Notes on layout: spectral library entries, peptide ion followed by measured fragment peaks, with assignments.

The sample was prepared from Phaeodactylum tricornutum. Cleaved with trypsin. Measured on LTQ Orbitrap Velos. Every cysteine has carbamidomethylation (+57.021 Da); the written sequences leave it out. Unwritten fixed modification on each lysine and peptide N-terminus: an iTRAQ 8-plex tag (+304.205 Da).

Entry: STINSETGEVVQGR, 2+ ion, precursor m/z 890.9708
112.087 66 Imm-R-NH3
139.086 53
141.094 65
143.101 84
145.108 79
147.109 63
149.116 62
157.097 108
158.082 98
158.088 90
159.104 155
160.088 90
161.110 247
162.094 143
163.098 158
175.119 326 y1
201.184 247
203.184 113
205.190 148
215.113 54 y2-NH3
219.194 117
221.195 68
223.202 72
228.134 100 int. IN
232.140 116 y2
286.139 56 int. GEV
288.119 68 int. ETG
305.208 57
326.144 79
343.173 117 y3-NH3
360.198 151 y3
374.230 183
392.241 377 b1
449.263 59
459.266 151 y4
465.293 82 a2
475.276 219 b2-H2O
493.289 248 b2
504.199 52
558.335 222 y5
578.376 87 a3
606.371 153 b3
720.415 168 b4
744.398 171 y7
807.449 55 b5
845.448 311 y8
882.472 51
936.490 89 b6
974.488 118 y9
1061.523 226 y10
1158.540 127 y11-NH3
1175.563 444 y11
1223.600 147 b9
1288.648 233 y12
1322.665 60 b10
1389.693 306 y13
1432.707 94
1458.718 116
1476.727 999
1562.735 77
1615.786 49
1632.828 52
1633.818 59
1636.834 87
ID confidence: 0.99

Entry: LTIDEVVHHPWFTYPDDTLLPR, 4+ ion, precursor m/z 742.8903
110.072 89 Imm-H
136.076 475 Imm-Y
183.149 104
219.194 96
253.080 80
255.086 148
257.093 115
259.093 129
268.167 91
272.172 179 y2
274.688 94
305.209 132
385.255 123 y3
404.278 90
418.294 372 b1
451.315 221
459.799 440
463.750 557 y8++
498.340 121 y4
517.361 86
535.300 201
538.347 296
544.633 97 b11+++
545.287 117 y9++
548.374 95
593.657 97 b12+++
599.387 155 y5
606.345 106 b8++
621.334 541
627.338 94 b13+++
627.674 157 b13+++ isotope
646.401 231
651.431 103
665.288 74
674.876 183 b9++
688.023 111
704.378 112
708.452 386
714.414 226 y6
736.062 73
816.451 75 b11++
829.442 238 y7
875.977 72
876.493 116 b5
884.488 115
889.981 112 b12++
901.527 141
918.595 212
926.495 999 y8
931.497 405 b13-H2O++
940.497 131 b13++
941.012 114
1008.030 98
1013.039 122 b14-H2O++
1022.041 131 b14++
1033.617 72
1047.052 121
1048.590 157
1067.622 288
1089.571 95 y9
1094.616 140
1180.707 254
1195.667 96
1310.687 476
ID confidence: 0.99

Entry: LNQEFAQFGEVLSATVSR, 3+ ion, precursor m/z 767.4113
101.071 163 Imm-Q
102.055 106 Imm-E
175.119 96 y1
187.071 112 int. GE
200.103 149 int. AQ
201.124 49 int. LS
205.096 109 int. FG
219.113 72 int. FA
219.193 60
243.108 41 int. NQ
245.124 48 y2-NH3
248.138 41 int. QF-CO
258.108 52 int. QE
262.150 102 y2
276.135 45 int. QF
286.139 63 int. GEV
305.209 63 intact tag
330.700 99
333.156 52 int. QFG
334.139 186 int. FGE
347.170 92 int. FAQ
361.219 72 y3
372.149 41 int. NQE
386.709 45
395.222 427
418.293 312 b1
462.266 160 y4
468.758 197
504.276 200
532.338 216 b2
533.301 291 y5
568.302 65
602.329 46 y6-H2O
620.335 921 y6
638.346 48
641.839 188
660.393 348 b3
670.356 50
715.401 50 y7-H2O
733.420 945 y7
761.443 56 a4
772.413 52 b4-NH3
788.425 60
789.436 999 b4
832.489 395 y8
908.519 70
936.506 493 b5
961.530 218 y9
979.543 52 a6
1000.557 57
1007.542 511 b6
1018.551 928 y10
1024.576 35
1107.600 73 a7
1135.601 655 b7
1165.620 493 y11
1276.647 75 y12-NH3
1282.663 49 b8
1293.674 138 y12
1339.691 48 b9
1364.715 68 y13
1451.703 42 b10-NH3
1468.726 185 b10
1469.750 61
ID confidence: 0.99

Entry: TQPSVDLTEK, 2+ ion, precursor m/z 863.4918
139.086 183
141.094 178
143.101 183
145.107 183
147.109 161
149.116 310
157.097 245
159.104 145
160.088 58
161.110 270
162.094 97
163.098 134
163.111 154
165.117 78
175.119 73
185.092 105
188.111 62
201.184 794
203.183 313
205.190 567
219.194 487
221.194 190
223.201 315
266.150 76
272.106 65
302.134 65 int. SVD
305.209 287 intact tag
314.147 73
316.131 69
322.236 58
344.161 71
362.232 337
388.246 697
395.191 61
399.187 434 int. PSVD
405.276 71
406.257 581 b1
423.282 152
451.314 582 y1
488.309 87
490.288 153
506.320 283 a2
510.219 77
512.271 83 int. PSVDL
516.304 332 b2-H2O
534.315 999 b2
580.358 218 y2
681.404 251 y3
700.393 68 b4-H2O
718.401 129 b4
789.476 75 a5
794.489 196 y4
799.433 156
817.473 99 b5
888.467 133
909.517 181 y5
932.497 374 b6
1008.580 71 y6
1045.585 71 b7
1192.669 342 y8
1275.676 62 b9
1303.718 66 y9-NH3
1403.773 62
1421.771 204
ID confidence: 0.99